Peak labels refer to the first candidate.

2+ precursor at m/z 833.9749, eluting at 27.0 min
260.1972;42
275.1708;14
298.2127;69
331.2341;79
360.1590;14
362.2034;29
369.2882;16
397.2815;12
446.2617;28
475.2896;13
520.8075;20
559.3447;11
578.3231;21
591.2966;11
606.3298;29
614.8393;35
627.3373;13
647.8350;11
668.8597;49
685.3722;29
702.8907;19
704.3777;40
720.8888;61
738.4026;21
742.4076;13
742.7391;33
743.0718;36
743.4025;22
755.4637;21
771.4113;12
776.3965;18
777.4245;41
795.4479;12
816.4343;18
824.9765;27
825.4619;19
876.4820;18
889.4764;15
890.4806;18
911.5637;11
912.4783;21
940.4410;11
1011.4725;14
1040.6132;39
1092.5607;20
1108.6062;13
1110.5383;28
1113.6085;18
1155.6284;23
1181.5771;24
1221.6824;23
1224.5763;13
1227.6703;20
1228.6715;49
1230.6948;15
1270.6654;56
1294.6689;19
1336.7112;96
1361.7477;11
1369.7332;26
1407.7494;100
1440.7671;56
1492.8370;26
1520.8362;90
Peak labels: y2 (260.1972) | y3 (331.2341) | y4 (446.2617) | y5 (559.3447) | y7 (755.4637) | y8 (911.5637) | y9 (1040.6132) | y9²⁺ (520.8075) | y10 (1155.6284) | y10²⁺ (578.3231) | y11 (1270.6654) | y12 (1369.7332) | y12²⁺ (685.3722) | y13 (1440.7671) | y13²⁺ (720.8888) | y14²⁺ (777.4245) | b3 (298.2127) | b4 (397.2815) | b6 (627.3373) | b8 (912.4783) | b10 (1108.6062) | b11 (1221.6824) | b12 (1336.7112) | b12²⁺ (668.8597) | b13 (1407.7494) | b13²⁺ (704.3777) | b14 (1520.8362) | a4 (369.2882) | a14 (1492.8370) | prec-NH3²⁺ (825.4619)
Top hit: LLAVDDERPVLDAIK, confident
Modified residues: none
Chemical formula: C74H127N19O24
Calculated monoisotopic mass: 1665.9301 Da
Mass error: +3.1 ppm
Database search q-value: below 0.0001
Protein: DNA-binding response regulator (MXAN_1093, Q1DDC0)
Precursor neutral mass: 1665.935 Da

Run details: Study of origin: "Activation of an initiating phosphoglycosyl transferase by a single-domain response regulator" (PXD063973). Derived from Myxococcus xanthus DK 1622. Sample details: strain: DK1622 background; material: cells. The peptides come from proteins digested with trypsin. The spectra come from Orbitrap Exploris 480, and fragmentation was by HCD.